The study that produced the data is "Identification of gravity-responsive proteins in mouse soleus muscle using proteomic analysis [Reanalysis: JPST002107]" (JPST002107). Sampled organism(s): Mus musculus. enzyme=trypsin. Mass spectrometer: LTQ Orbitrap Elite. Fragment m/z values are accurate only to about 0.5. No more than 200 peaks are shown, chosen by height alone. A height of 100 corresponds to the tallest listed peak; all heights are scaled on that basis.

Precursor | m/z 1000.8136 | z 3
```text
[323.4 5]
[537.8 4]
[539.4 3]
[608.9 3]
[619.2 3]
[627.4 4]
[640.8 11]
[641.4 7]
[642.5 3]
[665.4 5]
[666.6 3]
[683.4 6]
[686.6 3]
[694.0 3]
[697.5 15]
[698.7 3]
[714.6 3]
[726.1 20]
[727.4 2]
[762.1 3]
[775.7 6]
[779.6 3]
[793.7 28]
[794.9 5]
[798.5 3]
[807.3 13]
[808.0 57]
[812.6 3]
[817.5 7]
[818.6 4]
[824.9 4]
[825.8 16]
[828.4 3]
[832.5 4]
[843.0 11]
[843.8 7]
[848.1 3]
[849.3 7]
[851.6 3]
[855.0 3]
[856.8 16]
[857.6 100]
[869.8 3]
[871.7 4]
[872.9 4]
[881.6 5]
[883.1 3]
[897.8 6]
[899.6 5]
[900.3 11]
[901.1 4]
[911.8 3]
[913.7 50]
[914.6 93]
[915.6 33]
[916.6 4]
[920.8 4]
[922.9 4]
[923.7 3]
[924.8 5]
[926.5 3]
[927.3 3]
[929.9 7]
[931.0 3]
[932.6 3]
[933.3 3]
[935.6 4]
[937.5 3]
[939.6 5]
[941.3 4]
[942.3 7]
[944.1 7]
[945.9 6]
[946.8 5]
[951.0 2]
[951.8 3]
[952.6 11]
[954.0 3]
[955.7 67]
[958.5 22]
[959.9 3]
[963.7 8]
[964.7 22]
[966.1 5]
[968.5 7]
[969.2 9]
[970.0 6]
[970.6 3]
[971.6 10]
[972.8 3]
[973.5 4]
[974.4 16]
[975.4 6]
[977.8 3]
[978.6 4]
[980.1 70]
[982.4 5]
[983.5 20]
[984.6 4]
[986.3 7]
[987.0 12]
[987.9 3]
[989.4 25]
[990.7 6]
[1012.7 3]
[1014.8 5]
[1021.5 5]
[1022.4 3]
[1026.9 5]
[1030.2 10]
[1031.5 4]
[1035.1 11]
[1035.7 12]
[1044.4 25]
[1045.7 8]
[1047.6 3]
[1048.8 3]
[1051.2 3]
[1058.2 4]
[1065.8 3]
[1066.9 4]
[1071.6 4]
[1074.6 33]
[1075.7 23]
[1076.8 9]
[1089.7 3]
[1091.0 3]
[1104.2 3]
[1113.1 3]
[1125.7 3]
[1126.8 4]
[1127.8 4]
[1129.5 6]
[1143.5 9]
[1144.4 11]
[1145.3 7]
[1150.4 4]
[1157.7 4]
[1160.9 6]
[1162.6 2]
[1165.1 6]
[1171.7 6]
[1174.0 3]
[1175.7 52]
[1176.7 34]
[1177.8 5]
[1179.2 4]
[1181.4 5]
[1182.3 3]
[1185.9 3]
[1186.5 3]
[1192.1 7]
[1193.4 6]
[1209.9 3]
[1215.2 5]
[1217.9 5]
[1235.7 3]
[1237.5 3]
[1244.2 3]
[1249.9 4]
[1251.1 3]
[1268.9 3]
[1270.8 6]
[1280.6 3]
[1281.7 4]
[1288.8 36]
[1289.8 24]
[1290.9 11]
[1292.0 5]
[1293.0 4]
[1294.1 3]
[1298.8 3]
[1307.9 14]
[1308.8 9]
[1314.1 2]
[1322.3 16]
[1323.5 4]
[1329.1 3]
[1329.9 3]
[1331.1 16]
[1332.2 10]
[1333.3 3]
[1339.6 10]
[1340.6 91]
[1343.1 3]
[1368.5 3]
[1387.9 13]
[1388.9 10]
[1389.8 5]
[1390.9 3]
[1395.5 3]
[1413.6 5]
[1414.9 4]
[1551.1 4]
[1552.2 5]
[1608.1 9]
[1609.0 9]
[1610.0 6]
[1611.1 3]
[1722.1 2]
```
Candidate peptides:
1. AGH[Carbamidomethyl]PFM[Oxidation]WNEHLGYVLTC[Carbamidomethyl]PSNLGTGLR [tentative]
2. [Carbamidomethyl]-AGHPFM[Oxidation]WNEHLGYVLTC[Carbamidomethyl]PSNLGTGLR [speculative]
Same sequence; the site is what is uncertain.
Precursor neutral mass: 2999.419 Da
Peak identities (best match):
817.5 y(8)
914.6 y(9)
1074.6 y(10)
1175.7 y(11)
1288.8 y(12)
1387.9 y(13)
1608.1 y(15)
1144.4 y(20)^2
1339.6 y(23)^2
958.5 y(24)^3
900.3 b(7)
1143.5 b(9)
1280.6 b(10)
640.8 b(10)^2
697.5 b(11)^2
726.1 b(12)^2
807.3 b(13)^2
913.7 b(15)^2
1044.4 b(17)^2
1035.1 b(17)-18^2
818.6 y(8) isotope
901.1 b(7) isotope
915.6 y(9) isotope
1075.7 y(10) isotope
1176.7 y(11) isotope
1289.8 y(12) isotope
1388.9 y(13) isotope
1609.0 y(15) isotope